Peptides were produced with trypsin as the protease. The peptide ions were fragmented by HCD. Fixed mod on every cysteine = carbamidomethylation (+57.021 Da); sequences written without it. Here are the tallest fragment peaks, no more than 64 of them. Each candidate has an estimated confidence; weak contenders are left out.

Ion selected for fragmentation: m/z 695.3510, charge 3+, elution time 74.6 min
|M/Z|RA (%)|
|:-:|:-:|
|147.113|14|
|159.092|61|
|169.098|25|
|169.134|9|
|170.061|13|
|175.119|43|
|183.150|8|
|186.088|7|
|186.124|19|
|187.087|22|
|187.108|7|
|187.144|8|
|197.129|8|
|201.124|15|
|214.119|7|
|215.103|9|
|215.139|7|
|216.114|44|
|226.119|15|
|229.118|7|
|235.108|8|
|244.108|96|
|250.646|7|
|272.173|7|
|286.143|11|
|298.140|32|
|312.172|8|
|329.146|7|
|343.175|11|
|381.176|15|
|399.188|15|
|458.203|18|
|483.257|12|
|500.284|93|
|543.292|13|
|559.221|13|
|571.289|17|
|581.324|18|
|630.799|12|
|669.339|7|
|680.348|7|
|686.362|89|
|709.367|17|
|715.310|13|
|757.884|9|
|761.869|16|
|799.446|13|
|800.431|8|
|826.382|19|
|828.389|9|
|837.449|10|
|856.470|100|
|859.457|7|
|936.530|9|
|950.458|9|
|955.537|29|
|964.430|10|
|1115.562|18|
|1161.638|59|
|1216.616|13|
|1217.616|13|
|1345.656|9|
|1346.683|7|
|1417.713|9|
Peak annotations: 159.09 = immonium W; 169.10 = internal PA; 169.13 = internal PV-28; 175.12 = y1; 187.11 = internal VD-28; 197.13 = internal PV; 201.12 = internal DI-28; 215.10 = internal VD; 216.11 = a2; 229.12 = internal DI; 244.11 = b2; 250.65 = y4^2; 298.14 = internal PAE; 343.18 = b3; 399.19 = internal PAET; 458.20 = b4; 483.26 = y4-17; 500.28 = y4; 543.29 = a5; 559.22 = internal PAETC; 571.29 = b5; 669.34 = y5-17; 686.36 = y5; 799.45 = y6; 856.47 = y7; 955.54 = y8; 1115.56 = y9; 1216.62 = y10; 1217.62 = y10 13C; 1345.66 = y11
Proposed peptide: GWVDIPAETCVGIWPVER
Estimated probability: 98%
Modifications: only the fixed ones | Molecular formula: C95H142N24O27S | Matched intensity: 67% | Backbone bonds with an ion: 13 of 17 | Neutral mass: 2083.031 Da | Stretches of unproven order: G1-W2, P6-A7, P15-E17